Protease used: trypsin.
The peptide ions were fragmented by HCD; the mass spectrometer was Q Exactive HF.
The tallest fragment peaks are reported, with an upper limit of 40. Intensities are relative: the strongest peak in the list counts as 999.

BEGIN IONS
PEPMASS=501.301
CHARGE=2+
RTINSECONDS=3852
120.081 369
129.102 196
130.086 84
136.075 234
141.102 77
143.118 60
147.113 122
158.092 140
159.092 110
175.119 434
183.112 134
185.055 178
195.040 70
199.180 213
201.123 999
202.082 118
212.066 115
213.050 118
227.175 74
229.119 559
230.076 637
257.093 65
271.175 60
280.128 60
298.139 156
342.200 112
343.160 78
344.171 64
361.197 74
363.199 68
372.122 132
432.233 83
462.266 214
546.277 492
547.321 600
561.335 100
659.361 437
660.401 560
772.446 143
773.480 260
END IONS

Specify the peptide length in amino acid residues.
Length: 9 residues.

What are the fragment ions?
y1 +R 175.119, y5 547.321, y6 +L 660.401, y7 +L 773.480, b2 +DL 229.119, b3 +L 342.200, y1-NH3 158.092, y2-NH3 271.175, a2 201.123, LL-CO internal 199.180, LL internal 227.175

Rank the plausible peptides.
* DLLLGTTLR (confidence 98%)
Probably mixed in: DNLLNAWR, charge 2, m/z 501.26; its peaks: b2 230.076, b3 343.160, y2 361.197, y3 432.233, y4 546.277, y5 659.361, y6 772.446